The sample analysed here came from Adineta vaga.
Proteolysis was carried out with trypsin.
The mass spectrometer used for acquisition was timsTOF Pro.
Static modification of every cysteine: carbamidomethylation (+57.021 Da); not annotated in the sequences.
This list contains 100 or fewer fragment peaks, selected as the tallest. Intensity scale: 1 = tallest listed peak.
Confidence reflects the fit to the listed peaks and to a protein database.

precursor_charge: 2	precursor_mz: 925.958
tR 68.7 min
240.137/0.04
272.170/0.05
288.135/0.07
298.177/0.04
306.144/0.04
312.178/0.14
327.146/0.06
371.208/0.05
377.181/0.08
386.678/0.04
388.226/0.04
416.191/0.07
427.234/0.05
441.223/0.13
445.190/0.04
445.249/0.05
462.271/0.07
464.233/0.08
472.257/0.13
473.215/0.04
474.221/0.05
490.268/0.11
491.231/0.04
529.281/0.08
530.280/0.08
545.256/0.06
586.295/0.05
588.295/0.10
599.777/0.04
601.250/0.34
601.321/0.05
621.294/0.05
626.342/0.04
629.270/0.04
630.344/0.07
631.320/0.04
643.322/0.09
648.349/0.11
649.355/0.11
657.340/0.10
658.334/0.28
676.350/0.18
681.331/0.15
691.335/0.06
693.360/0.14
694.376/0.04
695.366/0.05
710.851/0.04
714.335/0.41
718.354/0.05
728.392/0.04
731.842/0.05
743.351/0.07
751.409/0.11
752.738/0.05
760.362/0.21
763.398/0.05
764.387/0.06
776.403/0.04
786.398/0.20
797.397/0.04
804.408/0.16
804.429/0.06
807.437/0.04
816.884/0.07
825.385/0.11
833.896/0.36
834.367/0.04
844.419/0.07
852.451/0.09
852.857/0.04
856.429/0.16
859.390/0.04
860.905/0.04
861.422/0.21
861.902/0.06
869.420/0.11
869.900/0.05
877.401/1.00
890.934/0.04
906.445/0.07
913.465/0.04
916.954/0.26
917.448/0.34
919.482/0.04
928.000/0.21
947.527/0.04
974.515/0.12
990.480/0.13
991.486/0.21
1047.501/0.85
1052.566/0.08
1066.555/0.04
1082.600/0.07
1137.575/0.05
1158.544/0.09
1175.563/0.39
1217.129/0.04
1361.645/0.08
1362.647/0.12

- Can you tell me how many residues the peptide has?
  Its length is 15 residues.

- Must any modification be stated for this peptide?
  No, none to report.

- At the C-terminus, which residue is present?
  Arginine, R.

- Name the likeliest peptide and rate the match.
  #1 LAFGTWQGIYLCEHR | 99%

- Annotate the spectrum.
  288.14: int TW, 306.14: int FGT, 312.18: y2, 371.21: b4-H2O, 377.18: int AFGT, 416.19: int TWQ, 441.22: y3, 462.27: a5, 472.26: b5-H2O, 473.22: int GTWQ, 490.27: b5, 588.30: y9^2, 601.25: y4, 648.35: a6, 658.33: b6-H2O, 676.35: b6, 681.33: y10^2, 714.34: y5, 731.84: y11^2, 760.36: y12^2, 786.40: b7-H2O, 804.41: b7, 825.39: y13-NH3^2, 833.90: y13^2, 859.39: y6-H2O, 860.91: y14-NH3^2, 861.42: b8, 869.42: y14^2, 877.40: y6, 916.95: precursor-H2O^2, 917.45: precursor-NH3^2, 974.52: b9, 990.48: y7, 1047.50: y8, 1137.58: b10, 1158.54: y9-NH3, 1175.56: y9, 1361.65: y10, 1362.65: y10 13C